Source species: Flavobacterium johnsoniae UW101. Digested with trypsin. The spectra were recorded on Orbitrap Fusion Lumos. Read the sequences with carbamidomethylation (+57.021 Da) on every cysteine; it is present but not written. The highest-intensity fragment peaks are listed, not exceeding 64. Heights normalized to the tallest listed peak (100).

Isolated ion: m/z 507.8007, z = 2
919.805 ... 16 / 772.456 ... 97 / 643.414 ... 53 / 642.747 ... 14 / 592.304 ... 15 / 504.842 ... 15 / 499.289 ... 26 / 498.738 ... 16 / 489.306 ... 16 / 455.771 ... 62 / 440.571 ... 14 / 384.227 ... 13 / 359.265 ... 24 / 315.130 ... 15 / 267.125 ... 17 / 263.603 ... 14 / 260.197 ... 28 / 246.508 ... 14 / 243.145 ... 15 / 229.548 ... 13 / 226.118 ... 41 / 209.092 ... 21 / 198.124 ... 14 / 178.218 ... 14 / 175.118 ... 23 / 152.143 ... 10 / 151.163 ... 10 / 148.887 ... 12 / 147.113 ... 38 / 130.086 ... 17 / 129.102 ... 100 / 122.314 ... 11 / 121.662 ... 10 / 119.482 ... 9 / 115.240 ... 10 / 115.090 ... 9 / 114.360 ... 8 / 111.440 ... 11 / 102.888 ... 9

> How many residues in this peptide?
Residues: 9.

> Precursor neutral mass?
The calculation (m/z − 1.00728) × 2 returns 1013.587 Da.

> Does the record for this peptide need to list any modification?
No, none.

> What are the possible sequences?
NKEGQVVLK, 99%

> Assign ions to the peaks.
y1	147.113
y2	260.197
y3	359.265
y6	643.414
y7	772.456
b2	243.145
y1-H2O	129.102
y1-NH3	130.086
b2-NH3	226.118
precursor-NH3++	499.289
internal-EGQ	315.130
internal-GQVV	384.227

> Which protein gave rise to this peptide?
YD repeat-containing protein (Fjoh_3729, A5FDH8), residues 815 to 823 (shared; other genes: 1).

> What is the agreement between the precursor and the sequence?
Error -0.1 ppm vs. calculated m/z 507.8007.